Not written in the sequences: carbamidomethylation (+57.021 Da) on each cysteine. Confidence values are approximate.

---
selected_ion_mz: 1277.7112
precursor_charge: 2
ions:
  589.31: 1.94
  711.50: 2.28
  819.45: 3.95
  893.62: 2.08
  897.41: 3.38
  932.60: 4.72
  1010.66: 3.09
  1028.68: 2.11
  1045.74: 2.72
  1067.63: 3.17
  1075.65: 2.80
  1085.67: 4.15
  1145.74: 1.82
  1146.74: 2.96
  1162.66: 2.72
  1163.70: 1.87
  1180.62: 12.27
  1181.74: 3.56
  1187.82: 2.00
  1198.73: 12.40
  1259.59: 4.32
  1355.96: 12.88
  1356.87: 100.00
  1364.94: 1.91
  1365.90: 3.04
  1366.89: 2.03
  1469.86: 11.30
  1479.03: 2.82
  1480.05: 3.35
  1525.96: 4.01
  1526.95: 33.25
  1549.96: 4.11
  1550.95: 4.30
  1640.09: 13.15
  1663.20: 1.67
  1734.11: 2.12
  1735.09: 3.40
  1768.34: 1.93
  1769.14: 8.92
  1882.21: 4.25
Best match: WTSINALELGIPLTIITESVFAR(+10.01)
Confidence: confident
Formula: C112[13C]6H190N24[15N]4O34; Precursor error: -0.1 ppm; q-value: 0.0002; Protein match: 6-phosphogluconate dehydrogenase, decarboxylating (gnd, Q931R3); Protein's organism: Staphylococcus aureus; Measured neutral mass: 2553.408 Da; Stretches of unproven order: W1-A6, P12-L13, T17-R23
Assigned peaks: 819.45 is y7; 897.41 is b8-18; 932.60 is y8; 1010.66 is b9-18; 1045.74 is y9; 1067.63 is b10-18; 1085.67 is b10; 1146.74 is y10; 1180.62 is b11-18; 1198.73 is b11; 1356.87 is y12; 1469.86 is y13; 1526.95 is y14; 1640.09 is y15; 1769.14 is y16; 1882.21 is y17

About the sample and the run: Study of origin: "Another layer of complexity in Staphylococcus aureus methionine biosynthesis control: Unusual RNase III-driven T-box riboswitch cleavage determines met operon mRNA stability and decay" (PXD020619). In terms of species, the sample is from Staphylococcus aureus subsp. aureus str. Newman. Sample details: strain: Newman; material: cells; medium: chemically defined medium without methionine; treatment: methionine addition after methionine deprivation; dose: 10 mM methionine. The sample was digested using trypsin. Expect fragment mass errors of up to 0.5 m/z.